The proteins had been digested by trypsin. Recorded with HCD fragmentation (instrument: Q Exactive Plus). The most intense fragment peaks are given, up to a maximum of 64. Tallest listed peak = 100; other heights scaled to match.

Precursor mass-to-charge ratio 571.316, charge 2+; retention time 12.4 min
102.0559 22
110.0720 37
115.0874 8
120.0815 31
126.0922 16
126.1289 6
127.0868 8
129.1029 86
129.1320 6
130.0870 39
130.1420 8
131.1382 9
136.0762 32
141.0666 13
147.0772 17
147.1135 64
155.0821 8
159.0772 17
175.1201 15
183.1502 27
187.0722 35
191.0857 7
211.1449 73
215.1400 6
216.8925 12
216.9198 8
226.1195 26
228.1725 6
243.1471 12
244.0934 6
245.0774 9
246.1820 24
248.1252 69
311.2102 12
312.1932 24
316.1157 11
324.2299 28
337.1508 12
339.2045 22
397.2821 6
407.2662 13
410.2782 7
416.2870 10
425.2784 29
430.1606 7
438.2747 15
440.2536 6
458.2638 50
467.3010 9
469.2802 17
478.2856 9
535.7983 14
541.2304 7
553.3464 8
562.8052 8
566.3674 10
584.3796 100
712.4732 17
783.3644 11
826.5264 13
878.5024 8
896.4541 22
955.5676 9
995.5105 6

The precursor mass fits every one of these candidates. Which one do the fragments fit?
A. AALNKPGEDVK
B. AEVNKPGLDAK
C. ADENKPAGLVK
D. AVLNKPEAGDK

Answer: C
Ion matches (b and y): 5 for A, 3 for B, 15 for C and 4 for D.

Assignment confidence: 0.99
Identified fragments:
102.06	imm E
129.10	y1-H2O
130.09	y1-NH3
147.11	y1
159.08	a2
187.07	b2
226.12	internal-PAG
228.17	y2-H2O
246.18	y2
316.12	b3
339.20	internal-PAGL
416.29	y4
430.16	b4
438.27	internal-PAGLV
469.28	y9-H2O^2+
478.29	y9^2+
535.80	y10^2+
541.23	b5-NH3
562.81	precursor-NH3^2+
584.38	y6
712.47	y7
783.36	b8
826.53	y8
896.45	b9
955.57	y9
995.51	b10